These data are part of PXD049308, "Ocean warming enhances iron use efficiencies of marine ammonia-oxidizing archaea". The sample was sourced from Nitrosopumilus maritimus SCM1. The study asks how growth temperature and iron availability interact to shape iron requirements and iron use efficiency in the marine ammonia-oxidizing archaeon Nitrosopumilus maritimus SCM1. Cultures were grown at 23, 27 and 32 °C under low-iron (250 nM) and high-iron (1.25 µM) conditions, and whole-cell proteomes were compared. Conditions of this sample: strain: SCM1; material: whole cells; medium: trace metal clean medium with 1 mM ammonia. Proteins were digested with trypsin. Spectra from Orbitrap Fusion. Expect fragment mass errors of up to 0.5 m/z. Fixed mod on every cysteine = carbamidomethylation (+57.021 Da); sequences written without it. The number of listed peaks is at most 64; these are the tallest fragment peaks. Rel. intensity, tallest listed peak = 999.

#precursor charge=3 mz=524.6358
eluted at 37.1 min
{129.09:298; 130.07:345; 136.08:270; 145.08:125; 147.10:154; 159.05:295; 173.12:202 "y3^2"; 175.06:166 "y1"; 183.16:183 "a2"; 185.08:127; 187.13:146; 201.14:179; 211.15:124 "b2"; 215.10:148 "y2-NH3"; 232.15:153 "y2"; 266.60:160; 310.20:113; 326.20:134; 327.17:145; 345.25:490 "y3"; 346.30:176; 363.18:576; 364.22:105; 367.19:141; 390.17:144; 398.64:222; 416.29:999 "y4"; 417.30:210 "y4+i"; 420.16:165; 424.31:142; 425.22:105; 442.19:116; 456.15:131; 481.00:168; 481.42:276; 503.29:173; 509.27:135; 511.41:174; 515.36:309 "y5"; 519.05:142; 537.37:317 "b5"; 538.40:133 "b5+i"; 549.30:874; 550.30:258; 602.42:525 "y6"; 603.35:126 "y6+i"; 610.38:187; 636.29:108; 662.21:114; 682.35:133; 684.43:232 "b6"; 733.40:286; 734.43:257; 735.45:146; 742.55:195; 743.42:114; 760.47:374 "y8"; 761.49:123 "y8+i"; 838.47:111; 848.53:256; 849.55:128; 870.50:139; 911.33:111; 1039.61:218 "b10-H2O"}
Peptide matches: {"IPLVNFQGTSVALGR": "99%"}
Modifications: none
Formula: C71H118N20O20
Matched intensity: 36%
Bonds covered: 10 of 14
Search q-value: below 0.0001
From protein: Ribosomal protein L7Ae/L30e/S12e/Gadd45 (Nmar_0352, A9A464)
Position in protein: 58-72
Neutral mass: 1570.886 Da
Residues the ladder does not order: I1-P2, L3-N5, G8-T9